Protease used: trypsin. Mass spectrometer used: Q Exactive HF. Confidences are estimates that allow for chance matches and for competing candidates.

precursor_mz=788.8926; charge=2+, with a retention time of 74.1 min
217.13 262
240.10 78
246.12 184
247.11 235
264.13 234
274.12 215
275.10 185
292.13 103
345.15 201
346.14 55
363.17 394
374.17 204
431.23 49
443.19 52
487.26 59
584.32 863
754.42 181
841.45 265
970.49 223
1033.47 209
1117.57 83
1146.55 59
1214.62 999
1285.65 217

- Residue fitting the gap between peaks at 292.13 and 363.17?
  Gap 71.04: alanine (A), residue mass 71.04.

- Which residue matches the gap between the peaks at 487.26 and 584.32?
  Spacing 97.06 -> proline (P), residue mass 97.05.

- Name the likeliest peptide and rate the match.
  QYAPFESGLPGPTGR, probability 99%

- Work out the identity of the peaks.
  y5 487.26, y6 584.32, y8 754.42, y9 841.45, y10 970.49, y11 1117.57, y12 1214.62, y13 1285.65, b2 292.13, b3 363.17, b2-H2O 274.12, b2-NH3 275.10, b3-H2O 345.15, b3-NH3 346.14, b4-NH3 443.19, a2 264.13, PFE internal 374.17

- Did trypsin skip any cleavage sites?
  Missed cleavages: none.

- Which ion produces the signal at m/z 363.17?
  m/z 363.17 is labelled b3, which refers to the first 3 residues (QYA), charge 1+.